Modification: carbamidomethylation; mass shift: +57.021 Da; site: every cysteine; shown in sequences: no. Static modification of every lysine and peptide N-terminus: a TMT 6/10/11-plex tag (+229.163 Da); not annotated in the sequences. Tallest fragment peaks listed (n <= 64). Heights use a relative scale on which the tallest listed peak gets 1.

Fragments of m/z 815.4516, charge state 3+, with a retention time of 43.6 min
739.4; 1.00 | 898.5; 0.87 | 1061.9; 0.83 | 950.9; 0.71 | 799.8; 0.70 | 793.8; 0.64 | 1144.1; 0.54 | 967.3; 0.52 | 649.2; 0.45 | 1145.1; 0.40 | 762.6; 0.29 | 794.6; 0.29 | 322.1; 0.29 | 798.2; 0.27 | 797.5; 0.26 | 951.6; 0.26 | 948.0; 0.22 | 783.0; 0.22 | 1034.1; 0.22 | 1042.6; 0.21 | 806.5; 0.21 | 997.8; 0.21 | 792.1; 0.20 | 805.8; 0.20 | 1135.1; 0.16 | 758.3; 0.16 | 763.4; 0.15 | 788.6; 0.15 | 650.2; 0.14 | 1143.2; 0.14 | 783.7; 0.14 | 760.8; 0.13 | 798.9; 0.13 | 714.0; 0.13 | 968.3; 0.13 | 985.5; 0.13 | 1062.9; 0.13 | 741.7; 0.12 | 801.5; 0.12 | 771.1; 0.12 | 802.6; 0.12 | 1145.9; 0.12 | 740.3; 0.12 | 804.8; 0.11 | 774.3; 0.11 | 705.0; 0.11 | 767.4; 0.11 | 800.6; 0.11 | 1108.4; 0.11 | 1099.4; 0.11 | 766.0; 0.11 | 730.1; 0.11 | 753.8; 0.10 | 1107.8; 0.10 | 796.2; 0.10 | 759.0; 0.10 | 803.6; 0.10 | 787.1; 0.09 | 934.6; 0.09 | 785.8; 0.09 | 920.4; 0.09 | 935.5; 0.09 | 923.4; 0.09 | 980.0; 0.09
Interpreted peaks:
- 322.1: y2
- 649.2: y5
- 920.4: y8
- 1042.6: y16 2+
- 967.3: b6
- 898.5: b12 2+
- 948.0: b13 2+
- 997.8: b14 2+
- 1061.9: b15 2+
- 739.4: y11 2+ or b4
- 650.2: y5 isotope
- 968.3: b6 isotope
Suggested sequence: MSQYLDSLKVGDVVEFR
Confidence: high
Mass error: +5.8 ppm
Backbone bonds with an ion: 7 of 16
Protein's organism: Homo sapiens
Precursor neutral mass: 2443.333 Da
Residues the ladder does not order: S2-D6, S7-K9, V10-D12, F16-R17

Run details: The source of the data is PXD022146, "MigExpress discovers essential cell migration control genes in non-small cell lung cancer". Organism(s): Homo sapiens. Conditions of this sample: material: cultured cells (cell lysate); medium: RPMI with 10% FBS. Digestion protease: trypsin. Instrument = Orbitrap Fusion Lumos; fragmentation = CID. Fragment tolerance: 0.5 m/z.